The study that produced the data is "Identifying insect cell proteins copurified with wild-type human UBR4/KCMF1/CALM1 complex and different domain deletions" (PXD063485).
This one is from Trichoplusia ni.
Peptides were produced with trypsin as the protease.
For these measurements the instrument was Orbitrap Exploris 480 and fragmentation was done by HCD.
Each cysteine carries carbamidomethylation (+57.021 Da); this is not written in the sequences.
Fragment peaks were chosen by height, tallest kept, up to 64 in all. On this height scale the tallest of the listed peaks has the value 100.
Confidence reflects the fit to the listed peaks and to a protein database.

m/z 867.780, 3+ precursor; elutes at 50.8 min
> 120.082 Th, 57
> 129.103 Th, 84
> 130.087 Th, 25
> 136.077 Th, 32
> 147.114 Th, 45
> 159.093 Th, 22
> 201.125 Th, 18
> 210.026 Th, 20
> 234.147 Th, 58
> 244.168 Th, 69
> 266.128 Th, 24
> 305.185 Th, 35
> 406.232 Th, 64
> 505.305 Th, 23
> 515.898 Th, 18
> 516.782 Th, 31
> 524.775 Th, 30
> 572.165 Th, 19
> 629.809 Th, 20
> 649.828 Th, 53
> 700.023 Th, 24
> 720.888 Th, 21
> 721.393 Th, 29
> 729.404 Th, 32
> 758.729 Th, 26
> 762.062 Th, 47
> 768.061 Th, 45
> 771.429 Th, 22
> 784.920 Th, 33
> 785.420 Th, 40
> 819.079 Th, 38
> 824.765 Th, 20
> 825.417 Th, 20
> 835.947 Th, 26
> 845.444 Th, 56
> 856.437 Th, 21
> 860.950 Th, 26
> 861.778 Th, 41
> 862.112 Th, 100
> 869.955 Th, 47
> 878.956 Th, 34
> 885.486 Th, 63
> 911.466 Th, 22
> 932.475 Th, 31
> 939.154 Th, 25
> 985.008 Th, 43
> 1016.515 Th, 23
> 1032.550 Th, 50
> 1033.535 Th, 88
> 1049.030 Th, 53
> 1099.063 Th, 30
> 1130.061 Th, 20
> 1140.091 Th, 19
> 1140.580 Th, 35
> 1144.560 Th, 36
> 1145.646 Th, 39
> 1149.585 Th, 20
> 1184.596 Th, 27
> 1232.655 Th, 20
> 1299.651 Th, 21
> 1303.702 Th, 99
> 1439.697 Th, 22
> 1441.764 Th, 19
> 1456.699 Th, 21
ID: TTLRDAINFISAHQTSPNEVTASK - very strong, 99%
Modified residues: none; Calculated monoisotopic mass: 2600.3194 Da; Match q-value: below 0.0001; Neutral mass: 2600.318 Da; Order not fixed by the main ion series: T1-I7, P17-E19
Fragment matches: 147.114: y1 | 234.147: y2 | 305.185: y3 | 406.232: y4 | 505.305: y5 | 845.444: y8 | 932.475: y9 | 1033.535: y10 | 649.828: y12++ | 1456.699: y14 | 771.429: b7 | 885.486: b8 | 1032.550: b9 | 516.782: b9++ | 1145.646: b10 | 1232.655: b11 | 1303.702: b12 | 720.888: b13++ | 784.920: b14++ | 878.956: b16++ | 1049.030: b19++ | 1184.596: b22++ | 129.103: y1-H2O | 130.087: y1-NH3 | 1016.515: y10-NH3 | 1144.560: y11-NH3 | 1439.697: y14-NH3 | 869.955: b16-H2O++ | 1140.091: b21-H2O++ | 1140.580: b21-NH3++ | 861.778: precursor-H2O+++ | 862.112: precursor-NH3+++ | 201.125: int. IS | 266.128: int. HQ | 120.082: imm F | 721.393: b13++ isotope | 785.420: b14++ isotope